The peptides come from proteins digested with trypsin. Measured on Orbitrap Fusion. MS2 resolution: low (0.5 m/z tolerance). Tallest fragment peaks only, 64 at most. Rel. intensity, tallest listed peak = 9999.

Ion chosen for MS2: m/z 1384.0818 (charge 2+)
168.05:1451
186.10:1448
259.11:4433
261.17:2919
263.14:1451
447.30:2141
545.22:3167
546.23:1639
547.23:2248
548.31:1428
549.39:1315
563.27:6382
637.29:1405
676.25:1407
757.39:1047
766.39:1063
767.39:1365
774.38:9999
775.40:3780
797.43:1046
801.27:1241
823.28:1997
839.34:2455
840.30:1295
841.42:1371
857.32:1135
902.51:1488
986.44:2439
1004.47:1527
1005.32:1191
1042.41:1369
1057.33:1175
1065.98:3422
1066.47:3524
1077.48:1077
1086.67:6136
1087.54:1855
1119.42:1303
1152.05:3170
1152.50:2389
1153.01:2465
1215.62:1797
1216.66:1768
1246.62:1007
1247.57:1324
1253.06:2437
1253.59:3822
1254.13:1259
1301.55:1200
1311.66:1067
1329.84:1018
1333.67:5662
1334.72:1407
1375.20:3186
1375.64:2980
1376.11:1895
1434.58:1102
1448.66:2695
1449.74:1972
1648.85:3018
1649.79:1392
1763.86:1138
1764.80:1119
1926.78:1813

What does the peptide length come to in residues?
24 residues in total.

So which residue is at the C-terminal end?
K = lysine.

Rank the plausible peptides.
FDSDGDGFYDSIDSC(cam)PSKPETWNK (99%)

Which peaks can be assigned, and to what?
y2 +NK (261.17); y3 +W (447.30); y4 +T (548.31); y6 +PE (774.38); y7 +K (902.51); y9 +PS (1086.67); y10 +C(cam) (1246.62); y11 +S (1333.67); y12 +D (1448.66); y14 +SI (1648.85); y15 +D (1763.86); y16 +Y (1926.78); y18++ +GF (1066.47); y20++ +GD (1152.05); y22++ +SD (1253.06); b2 +FD (263.14); b6 (637.29); b8 +GF (841.42); b9 +Y (1004.47); b10 +D (1119.42); b13 +SID (1434.58); y6-NH3 (757.39); b7-H2O (676.25); b8-H2O (823.28); b9-H2O (986.44); b12-H2O (1301.55); prec-H2O++ (1375.20); y6 iso1 (775.40); b9 iso1 (1005.32); y9 iso1 (1087.54); y11 iso1 (1334.72); y12 iso1 (1449.74); y14 iso1 (1649.79); y15 iso1 (1764.80)